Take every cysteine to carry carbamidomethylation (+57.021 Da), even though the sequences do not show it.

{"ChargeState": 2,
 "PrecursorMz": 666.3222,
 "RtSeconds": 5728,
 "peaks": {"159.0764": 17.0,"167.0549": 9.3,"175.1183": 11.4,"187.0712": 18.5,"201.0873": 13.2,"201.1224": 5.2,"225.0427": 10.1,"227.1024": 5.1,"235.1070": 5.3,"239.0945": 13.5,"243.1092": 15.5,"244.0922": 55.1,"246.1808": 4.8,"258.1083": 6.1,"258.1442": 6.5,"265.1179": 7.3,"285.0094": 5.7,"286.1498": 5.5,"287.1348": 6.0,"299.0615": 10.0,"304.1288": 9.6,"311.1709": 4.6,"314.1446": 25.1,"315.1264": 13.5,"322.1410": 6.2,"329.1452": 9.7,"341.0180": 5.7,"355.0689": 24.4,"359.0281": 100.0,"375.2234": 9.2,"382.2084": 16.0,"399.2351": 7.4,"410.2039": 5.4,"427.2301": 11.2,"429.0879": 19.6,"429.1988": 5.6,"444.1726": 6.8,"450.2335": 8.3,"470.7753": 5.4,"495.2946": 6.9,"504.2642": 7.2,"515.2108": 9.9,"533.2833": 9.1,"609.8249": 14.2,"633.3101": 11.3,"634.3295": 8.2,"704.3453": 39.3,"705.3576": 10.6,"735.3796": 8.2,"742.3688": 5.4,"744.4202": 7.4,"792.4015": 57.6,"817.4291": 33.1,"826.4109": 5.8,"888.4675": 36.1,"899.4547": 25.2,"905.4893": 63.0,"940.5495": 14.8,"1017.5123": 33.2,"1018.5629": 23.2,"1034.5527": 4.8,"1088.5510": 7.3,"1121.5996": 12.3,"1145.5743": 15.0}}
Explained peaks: b3 244.0922 | y6 704.3453 | y8 888.4675 | y9 1017.5123 | y7 817.4291 | b2 187.0712 | a2 159.0764 | y11 1145.5743 | b4 315.1264 | y5 633.3101 | b6 515.2108 | int AGAE 329.1452 | y3 375.2234 | y10 1088.5510 | y4 504.2642 | b5 444.1726 | y2-H2O 258.1442 | int GAE 258.1083 | a4 287.1348 | int AEEV 429.1988
Peptide: DAGAEAIAEEVEK (very high)
Modified residues: none; Elemental formula: C55H90N14O24; Calculated mass: 1330.6252 Da; Mass error: +3.5 ppm; Intensity explained: 35%; Backbone bonds with an ion: 9 of 12; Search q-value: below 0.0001; Protein's organism: Aquifex aeolicus; Neutral mass: 1330.630 Da; Order not fixed by the main ion series: D1-A2, V11-K13

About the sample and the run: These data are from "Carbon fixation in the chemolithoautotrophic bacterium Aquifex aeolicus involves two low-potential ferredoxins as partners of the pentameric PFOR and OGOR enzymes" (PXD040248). In terms of species, the sample is from Aquifex aeolicus. The sample: strain: VF5; material: cells; medium: SME mineral medium with thiosulfate under H2/CO2; time: late exponential phase; extract: total protein extract (5% SDS), S-Trap digestion. The proteins underwent trypsin digestion. The peptide ions were fragmented by HCD; the mass spectrometer was Q Exactive.